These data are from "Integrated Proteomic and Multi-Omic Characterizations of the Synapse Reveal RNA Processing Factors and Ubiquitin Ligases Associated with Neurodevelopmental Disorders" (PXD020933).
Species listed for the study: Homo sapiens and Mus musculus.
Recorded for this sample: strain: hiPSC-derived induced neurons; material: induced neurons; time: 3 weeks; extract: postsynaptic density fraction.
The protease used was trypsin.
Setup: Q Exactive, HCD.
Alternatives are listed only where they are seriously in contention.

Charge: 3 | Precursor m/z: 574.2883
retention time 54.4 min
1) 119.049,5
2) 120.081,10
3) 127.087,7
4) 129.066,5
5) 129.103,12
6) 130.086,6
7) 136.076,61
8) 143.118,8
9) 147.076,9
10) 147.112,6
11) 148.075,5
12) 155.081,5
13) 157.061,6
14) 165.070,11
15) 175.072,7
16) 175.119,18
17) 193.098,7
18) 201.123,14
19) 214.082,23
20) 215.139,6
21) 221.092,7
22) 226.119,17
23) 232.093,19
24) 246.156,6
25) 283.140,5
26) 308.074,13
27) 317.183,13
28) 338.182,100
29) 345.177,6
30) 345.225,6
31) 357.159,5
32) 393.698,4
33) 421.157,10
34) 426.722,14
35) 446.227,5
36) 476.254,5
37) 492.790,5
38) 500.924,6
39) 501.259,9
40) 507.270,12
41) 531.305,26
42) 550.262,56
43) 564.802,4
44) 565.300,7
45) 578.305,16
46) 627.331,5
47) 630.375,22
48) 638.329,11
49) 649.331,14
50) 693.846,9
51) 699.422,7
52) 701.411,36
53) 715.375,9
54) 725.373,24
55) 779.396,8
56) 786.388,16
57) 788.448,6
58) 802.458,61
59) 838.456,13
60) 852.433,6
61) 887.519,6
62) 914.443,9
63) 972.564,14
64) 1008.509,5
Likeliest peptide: YGPQFTLQHVPDYR, probability 99%
Calculated monoisotopic mass: 1719.8369 Da | Explained intensity: 41% | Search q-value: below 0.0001 | Observed mass: 1719.843 Da | Order not shown by the fragments: P3-Q4, F5-L7, P11-D12
Matched peaks:
1) 119.049,5 [?]
2) 120.081,10 [imm F]
3) 127.087,7 [?]
4) 129.066,5 [?]
5) 129.103,12 [?]
6) 130.086,6 [?]
7) 136.076,61 [imm Y]
8) 143.118,8 [?]
9) 147.076,9 [?]
10) 147.112,6 [?]
11) 148.075,5 [?]
12) 155.081,5 [?]
13) 157.061,6 [?]
14) 165.070,11 [?]
15) 175.072,7 [?]
16) 175.119,18 [y1+]
17) 193.098,7 [a2+]
18) 201.123,14 [?]
19) 214.082,23 [?]
20) 215.139,6 [?]
21) 221.092,7 [b2+]
22) 226.119,17 [?]
23) 232.093,19 [?]
24) 246.156,6 [?]
25) 283.140,5 [internal-GPQ]
26) 308.074,13 [?]
27) 317.183,13 [?]
28) 338.182,100 [y2+]
29) 345.177,6 [?]
30) 345.225,6 [?]
31) 357.159,5 [?]
32) 393.698,4 [y6++]
33) 421.157,10 [?]
34) 426.722,14 [?]
35) 446.227,5 [?]
36) 476.254,5 [?]
37) 492.790,5 [?]
38) 500.924,6 [y12+++]
39) 501.259,9 [y12+++ 13C]
40) 507.270,12 [?]
41) 531.305,26 [?]
42) 550.262,56 [y4+]
43) 564.802,4 [?]
44) 565.300,7 [?]
45) 578.305,16 [?]
46) 627.331,5 [?]
47) 630.375,22 [?]
48) 638.329,11 [y10++]
49) 649.331,14 [y5+]
50) 693.846,9 [y11-NH3++]
51) 699.422,7 [?]
52) 701.411,36 [?]
53) 715.375,9 [internal-PQFTLQ]
54) 725.373,24 [?]
55) 779.396,8 [y13++]
56) 786.388,16 [y6+]
57) 788.448,6 [?]
58) 802.458,61 [?]
59) 838.456,13 [?]
60) 852.433,6 [?]
61) 887.519,6 [?]
62) 914.443,9 [y7+]
63) 972.564,14 [?]
64) 1008.509,5 [?]
Probably mixed in: SSGLTAVWVAR [z=2] - b2+ 175.07, b3+ 232.09, y2+ 246.16, b4+ 345.18, y3+ 345.23, b5+ 446.23, y4+ 531.31, y5+ 630.38, y6+ 701.41, y7+ 802.46, y9+ 972.56